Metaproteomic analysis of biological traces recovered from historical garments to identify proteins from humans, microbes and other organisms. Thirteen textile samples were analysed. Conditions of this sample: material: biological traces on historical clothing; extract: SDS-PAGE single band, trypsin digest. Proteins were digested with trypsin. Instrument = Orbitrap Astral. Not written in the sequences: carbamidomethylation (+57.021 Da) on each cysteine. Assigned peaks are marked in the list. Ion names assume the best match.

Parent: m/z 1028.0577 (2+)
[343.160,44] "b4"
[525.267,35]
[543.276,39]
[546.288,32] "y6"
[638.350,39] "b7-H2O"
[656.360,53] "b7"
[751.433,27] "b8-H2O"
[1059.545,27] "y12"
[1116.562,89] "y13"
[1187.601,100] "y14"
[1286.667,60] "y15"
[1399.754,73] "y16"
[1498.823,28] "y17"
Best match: IGGDITVLVAGSGAQAVADAAAK [0.90]
Calculated monoisotopic mass: 2054.1008 Da
Mass error: +0.0 ppm
Bond coverage: 8 of 22
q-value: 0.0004